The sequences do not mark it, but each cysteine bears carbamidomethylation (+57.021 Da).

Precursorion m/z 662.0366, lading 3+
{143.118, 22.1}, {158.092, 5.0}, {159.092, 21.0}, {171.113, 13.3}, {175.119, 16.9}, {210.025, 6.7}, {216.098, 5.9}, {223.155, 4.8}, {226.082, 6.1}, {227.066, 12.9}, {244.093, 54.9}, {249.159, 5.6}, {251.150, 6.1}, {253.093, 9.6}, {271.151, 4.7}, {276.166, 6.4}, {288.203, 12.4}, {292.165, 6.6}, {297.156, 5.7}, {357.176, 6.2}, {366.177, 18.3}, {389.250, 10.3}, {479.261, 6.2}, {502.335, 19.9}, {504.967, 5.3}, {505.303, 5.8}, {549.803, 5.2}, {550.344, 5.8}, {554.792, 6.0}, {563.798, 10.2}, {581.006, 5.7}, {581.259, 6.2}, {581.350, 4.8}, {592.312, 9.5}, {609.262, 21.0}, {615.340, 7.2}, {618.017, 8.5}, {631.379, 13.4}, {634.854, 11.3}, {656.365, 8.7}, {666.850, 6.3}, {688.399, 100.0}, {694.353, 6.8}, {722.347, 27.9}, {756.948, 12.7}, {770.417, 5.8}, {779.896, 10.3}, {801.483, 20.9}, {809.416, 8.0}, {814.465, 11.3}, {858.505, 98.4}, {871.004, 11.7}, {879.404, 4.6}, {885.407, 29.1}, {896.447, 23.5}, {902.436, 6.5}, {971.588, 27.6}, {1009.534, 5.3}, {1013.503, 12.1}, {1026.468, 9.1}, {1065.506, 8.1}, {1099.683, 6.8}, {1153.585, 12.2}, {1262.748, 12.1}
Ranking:
  DQLDHIYKIGIGELITR - very high, 99%
Chemical formula: C89H146N24O27
From protein: Clustered mitochondria protein homolog (Cluh, Q5SW19)
Protein positions: 805-821
Protein's organism: Mus musculus
Measured neutral mass: 1983.088 Da
Peak annotations: 158.092 (y1-NH3) | 175.119 (y1) | 216.098 (a2) | 223.155 (internal-HI-CO) | 226.082 (b2-H2O) | 227.066 (b2-NH3) | 244.093 (b2) | 251.150 (internal-HI) | 253.093 (internal-DH) | 276.166 (y2) | 292.165 (internal-YK) | 357.176 (b3) | 366.177 (internal-LDH) | 389.250 (y3) | 479.261 (internal-LDHI) | 502.335 (y4) | 550.344 (y10²⁺) | 554.792 (b9-H2O²⁺) | 563.798 (b9²⁺) | 581.006 (y15³⁺) | 592.312 (b10²⁺) | 609.262 (b5) | 631.379 (y5) | 656.365 (precursor-NH3³⁺) | 688.399 (y6) | 694.353 (a6) | 722.347 (b6) | 756.948 (y13²⁺) | 801.483 (y7) | 814.465 (y14²⁺) | 858.505 (y8) | 871.004 (y15²⁺) | 885.407 (b7) | 971.588 (y9) | 1013.503 (b8) | 1099.683 (y10) | 1262.748 (y11)
Probably mixed in: AVGSISSTAFDIR [z=2] - 171.113 (b2) | 288.203 (y2) | 809.416 (y7) | 896.447 (y8) | 1009.534 (y9) | 1153.585 (y11)

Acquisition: Species listed for the study: Homo sapiens and Mus musculus. Digested with trypsin. The mass spectrometer was Q Exactive.